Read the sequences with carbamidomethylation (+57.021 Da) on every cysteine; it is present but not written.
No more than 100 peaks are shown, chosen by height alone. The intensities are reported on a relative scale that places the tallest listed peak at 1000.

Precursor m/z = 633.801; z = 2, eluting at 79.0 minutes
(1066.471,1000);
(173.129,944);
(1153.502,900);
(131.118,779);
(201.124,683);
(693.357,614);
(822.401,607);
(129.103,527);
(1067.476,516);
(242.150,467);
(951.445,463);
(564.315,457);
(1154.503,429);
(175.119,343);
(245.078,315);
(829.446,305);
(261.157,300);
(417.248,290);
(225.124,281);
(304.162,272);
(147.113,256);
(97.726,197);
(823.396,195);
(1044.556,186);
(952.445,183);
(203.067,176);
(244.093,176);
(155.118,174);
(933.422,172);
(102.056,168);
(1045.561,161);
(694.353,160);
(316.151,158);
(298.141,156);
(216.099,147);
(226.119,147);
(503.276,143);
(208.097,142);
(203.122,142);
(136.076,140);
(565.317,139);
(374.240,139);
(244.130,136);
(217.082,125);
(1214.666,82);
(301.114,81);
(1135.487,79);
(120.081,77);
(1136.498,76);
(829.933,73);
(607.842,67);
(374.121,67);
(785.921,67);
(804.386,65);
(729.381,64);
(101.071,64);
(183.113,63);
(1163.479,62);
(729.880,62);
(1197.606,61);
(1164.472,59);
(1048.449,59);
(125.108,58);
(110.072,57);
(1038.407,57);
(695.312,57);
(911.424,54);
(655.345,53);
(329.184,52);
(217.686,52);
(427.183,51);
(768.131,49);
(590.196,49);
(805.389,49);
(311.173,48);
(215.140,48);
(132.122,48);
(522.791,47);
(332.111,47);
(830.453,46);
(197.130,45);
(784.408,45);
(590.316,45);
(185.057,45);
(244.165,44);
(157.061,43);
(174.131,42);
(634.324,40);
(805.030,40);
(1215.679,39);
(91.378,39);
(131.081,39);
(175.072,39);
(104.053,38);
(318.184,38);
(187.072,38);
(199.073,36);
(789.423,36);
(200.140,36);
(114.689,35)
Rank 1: LSDEEEFLER, probability 99%
Modifications: none; Molecular formula: C54H83N13O22; Share of listed intensity explained: 56%; Protein match: Nocturnin (NEMVEDRAFT_v1g245997, A7SLA8); Location: 145-154; Taxon: Nematostella vectensis; Neutral mass: 1265.587 Da; Residues whose order the peaks leave open: none
Annotated peaks:
mz,ion
175.119,y1
304.162,y2
417.248,y3
564.315,y4
693.357,y5
822.401,y6
951.445,y7
1066.471,y8
1153.502,y9
201.124,b2
316.151,b3
804.386,y6-H2O
1135.487,y9-H2O
183.113,b2-H2O
298.141,b3-H2O
427.183,b4-H2O
173.129,a2
175.072,internal SD-CO
185.057,internal SD-H2O
203.067,internal SD
217.082,internal DE-CO
245.078,internal DE
332.111,internal SDE
374.121,internal DEE
102.056,immonium E
120.081,immonium F
174.131,a2 M+1
565.317,y4 M+1
805.389,y6-H2O M+1
952.445,y7 M+1
1067.476,y8 M+1
1136.498,y9-H2O M+1
1154.503,y9 M+1

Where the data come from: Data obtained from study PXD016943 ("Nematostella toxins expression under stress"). Species of origin: Nematostella vectensis. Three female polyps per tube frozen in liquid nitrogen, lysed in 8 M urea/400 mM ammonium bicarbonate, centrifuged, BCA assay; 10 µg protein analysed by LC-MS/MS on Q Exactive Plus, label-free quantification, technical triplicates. The sample: material: whole polyps (3 females pooled); strain: North Carolina population; treatment: control (20 °C, normal conditions). The proteins had been digested by trypsin. Method used for fragmentation: HCD.